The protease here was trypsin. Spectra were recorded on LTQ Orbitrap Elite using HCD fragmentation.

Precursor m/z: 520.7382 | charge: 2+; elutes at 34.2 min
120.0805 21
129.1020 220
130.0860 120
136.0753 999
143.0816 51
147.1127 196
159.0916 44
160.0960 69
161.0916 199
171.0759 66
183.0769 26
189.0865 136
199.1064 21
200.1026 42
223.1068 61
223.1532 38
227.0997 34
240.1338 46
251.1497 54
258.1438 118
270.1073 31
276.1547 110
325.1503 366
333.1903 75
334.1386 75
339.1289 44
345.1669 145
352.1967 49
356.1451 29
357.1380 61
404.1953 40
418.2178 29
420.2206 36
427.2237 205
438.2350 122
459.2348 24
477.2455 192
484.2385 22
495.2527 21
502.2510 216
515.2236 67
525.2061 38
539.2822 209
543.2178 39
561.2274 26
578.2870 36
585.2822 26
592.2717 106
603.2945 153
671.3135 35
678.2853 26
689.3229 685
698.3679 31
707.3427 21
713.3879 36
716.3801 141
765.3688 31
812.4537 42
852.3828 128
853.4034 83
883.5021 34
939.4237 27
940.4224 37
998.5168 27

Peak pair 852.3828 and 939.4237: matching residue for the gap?
For a gap of 87.0409, the match is serine (S), with residue mass 87.0320.

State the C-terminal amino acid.
Residue: lysine (K).

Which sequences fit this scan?
TSYPDGSWK - 0.99

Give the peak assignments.
| m/z | ion |
|---|---|
| 147.11 | y1 |
| 333.19 | y2 |
| 420.22 | y3 |
| 477.25 | y4 |
| 592.27 | y5 |
| 689.32 | y6 |
| 345.17 | y6 2+ |
| 852.38 | y7 |
| 939.42 | y8 |
| 189.09 | b2 |
| 129.10 | y1-H2O |
| 130.09 | y1-NH3 |
| 459.23 | y4-H2O |
| 671.31 | y6-H2O |
| 171.08 | b2-H2O |
| 334.14 | b3-H2O |
| 161.09 | a2 |
| 270.11 | int. PDG |
| 357.14 | int. PDGS |
| 543.22 | int. PDGSW |
| 136.08 | Imm-Y |
| 159.09 | Imm-W |

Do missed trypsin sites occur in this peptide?
The peptide contains none.

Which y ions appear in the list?
y1, y2, y3, y4, y5, y6, y7 and y8.

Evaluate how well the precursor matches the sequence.
The calculated value is m/z 520.7378, and the resulting error is +0.7 ppm.

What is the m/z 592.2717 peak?
Peak m/z 592.2717 -> y5: the last 5 residues (DGSWK), charge 1+.